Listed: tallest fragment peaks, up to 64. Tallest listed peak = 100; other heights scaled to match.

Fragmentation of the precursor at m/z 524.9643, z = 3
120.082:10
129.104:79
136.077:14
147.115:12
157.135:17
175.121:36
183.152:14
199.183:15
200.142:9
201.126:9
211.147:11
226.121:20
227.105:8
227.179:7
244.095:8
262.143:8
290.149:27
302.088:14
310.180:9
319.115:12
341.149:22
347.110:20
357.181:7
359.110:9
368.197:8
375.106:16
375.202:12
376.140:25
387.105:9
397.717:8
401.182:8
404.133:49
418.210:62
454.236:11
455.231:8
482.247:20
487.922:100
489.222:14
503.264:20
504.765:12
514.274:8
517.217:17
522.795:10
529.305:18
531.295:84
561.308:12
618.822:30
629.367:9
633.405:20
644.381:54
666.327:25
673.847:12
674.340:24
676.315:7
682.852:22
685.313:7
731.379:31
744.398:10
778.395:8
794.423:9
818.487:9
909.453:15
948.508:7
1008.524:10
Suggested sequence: TKEAVPENAPILYK [90%]
Monoisotopic mass: 1571.8559 Da
Explained intensity: 14%
Peaks accounted for: y1-H2O 129.104, Y immonium 136.077, y1 147.115, y2 310.180, y9++ 522.795, b5 529.305, y5 633.405, y7 818.487
Further peaks fit a co-eluting peptide: LPQDIVDKYQAER, 3+, precursor 525.62. Ions: y1 175.121, b2 211.147, y3 375.202, b4 454.236, y4 503.264, y5 666.327, y6 794.423, y7 909.453, y8 1008.524

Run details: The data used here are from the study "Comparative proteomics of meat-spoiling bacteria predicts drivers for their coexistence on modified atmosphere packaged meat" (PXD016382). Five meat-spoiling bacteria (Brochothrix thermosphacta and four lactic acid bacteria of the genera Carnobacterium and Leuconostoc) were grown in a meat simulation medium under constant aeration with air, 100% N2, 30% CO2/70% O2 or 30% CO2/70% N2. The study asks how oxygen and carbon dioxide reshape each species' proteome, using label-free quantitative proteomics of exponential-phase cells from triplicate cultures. Digestion of the proteins employed trypsin. Precursors were fragmented using HCD; instrument: Q Exactive HF-X.